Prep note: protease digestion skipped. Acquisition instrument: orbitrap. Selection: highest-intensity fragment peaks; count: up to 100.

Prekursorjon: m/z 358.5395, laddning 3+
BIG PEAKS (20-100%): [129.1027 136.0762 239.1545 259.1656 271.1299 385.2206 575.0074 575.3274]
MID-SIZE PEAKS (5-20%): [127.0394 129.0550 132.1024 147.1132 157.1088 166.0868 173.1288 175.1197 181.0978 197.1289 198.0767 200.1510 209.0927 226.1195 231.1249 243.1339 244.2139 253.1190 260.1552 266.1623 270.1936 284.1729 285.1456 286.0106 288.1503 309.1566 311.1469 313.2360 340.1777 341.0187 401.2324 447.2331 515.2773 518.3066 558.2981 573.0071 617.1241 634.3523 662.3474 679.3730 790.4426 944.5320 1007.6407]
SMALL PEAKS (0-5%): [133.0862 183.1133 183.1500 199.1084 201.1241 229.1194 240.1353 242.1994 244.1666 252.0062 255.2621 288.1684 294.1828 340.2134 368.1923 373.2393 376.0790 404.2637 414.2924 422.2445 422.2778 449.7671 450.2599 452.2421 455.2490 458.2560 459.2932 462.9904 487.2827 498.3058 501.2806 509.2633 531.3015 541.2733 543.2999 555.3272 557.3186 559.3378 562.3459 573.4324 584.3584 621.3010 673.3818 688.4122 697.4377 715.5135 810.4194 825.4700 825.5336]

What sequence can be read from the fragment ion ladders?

Given a precursor m/z of 358.5395 and a charge of 3+, the neutral mass equals 1072.597 Da.

Take water plus a proton (19.018) as the start and read the y series from the C-terminus:
y1 147.1132: +128.0954 = K
y2 284.1729: +137.0597 = H
y4 559.3378: +275.1649 = tentatively F + K, order unknown
y? 673.3818: +114.0440 = a gap consistent with N, or G + G
What is left from the last y ion to MH+: 400.22 = a gap (residues unknown)

Reading from the N-terminal end, the b series starts at a proton (1.007):
b2 288.1503: +287.1430 = tentatively M + R, or T + W, order unknown
b3 401.2324: +113.0821 = L/I
b4 458.2560: +57.0236 = G
b5 515.2773: +57.0213 = G
b6 662.3474: +147.0701 = F
b7 790.4426: +128.0952 = K
The gap from the last b ion to the whole peptide (MH+, less water) is 265.15, which corresponds to tentatively H + K, order unknown

Result: [287.1430 Da]LGGFKHK, incomplete where a mass is shown. Any L could be I.

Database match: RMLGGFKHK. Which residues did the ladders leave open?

Gap 287.1430 -> RM (287.142)
The peptide's calculated mass is 1072.596 Da.

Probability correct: 0.99
Labelled peaks: y1-18 at 129.1027 | y1 at 147.1132 | a2 at 260.1552 | y2-18 at 266.1623 | y2 at 284.1729 | b2 at 288.1503 | a3 at 373.2393 | y7-17(2+) at 385.2206 | b3 at 401.2324 | b8-18(2+) at 455.2490 | b4 at 458.2560 | a5 at 487.2827 | b5 at 515.2773 | y4 at 559.3378 | a6 at 634.3523 | b6 at 662.3474 | y6 at 673.3818 | b7 at 790.4426
Probable co-eluting peptide: RLDLGNRTK, charge 3, m/z 358.21; its peaks: b2 at 270.1936 | y3 at 404.2637 | b4 at 498.3058 | y4 at 518.3066 | b5 at 555.3272 | y5 at 575.3274 | y6 at 688.4122 | b7 at 825.4700